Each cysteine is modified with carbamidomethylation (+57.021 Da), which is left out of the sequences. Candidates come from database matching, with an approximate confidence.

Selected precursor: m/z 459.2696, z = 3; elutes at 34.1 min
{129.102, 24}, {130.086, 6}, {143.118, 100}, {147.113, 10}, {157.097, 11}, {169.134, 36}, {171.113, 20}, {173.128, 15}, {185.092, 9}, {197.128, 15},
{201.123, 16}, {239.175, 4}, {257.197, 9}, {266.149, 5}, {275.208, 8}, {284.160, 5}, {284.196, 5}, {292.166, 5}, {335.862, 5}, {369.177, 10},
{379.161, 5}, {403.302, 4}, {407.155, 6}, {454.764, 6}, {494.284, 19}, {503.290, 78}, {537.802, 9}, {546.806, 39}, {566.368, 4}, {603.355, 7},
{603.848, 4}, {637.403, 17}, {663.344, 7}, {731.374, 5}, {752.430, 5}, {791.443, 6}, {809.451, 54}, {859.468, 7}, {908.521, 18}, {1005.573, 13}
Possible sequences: {"GIISPVGDAYKKK": "high"}
Explained intensity: 93%
Bond coverage: 11 of 12
Taxon: Homo sapiens
Order not shown by the fragments: G1-I2
Fragment ions: y1 +K (147.113), y2 +K (275.208), y3 +K (403.302), y4 +Y (566.368), y5 +A (637.403), y6 +D (752.430), y7 +G (809.451), y8 +V (908.521), y8++ (454.764), y9 +P (1005.573), y9++ (503.290), y10++ +S (546.806), b2 +GI (171.113), b3 +I (284.196), y1-H2O (129.102), y1-NH3 (130.086), y2-H2O (257.197), y7-H2O (791.443), y9-H2O++ (494.284), y10-H2O++ (537.802), a2 (143.118), internal VG (157.097), internal PV-CO (169.134), internal IS-CO (173.128), internal SP (185.092), internal PV (197.128), internal IS (201.123), internal SPV-H2O (266.149), internal SPV (284.160), internal YK (292.166), internal PVGD (369.177), internal GDAY (407.155)

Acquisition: Source species: Homo sapiens. enzyme=trypsin. Fragment ions were generated by HCD.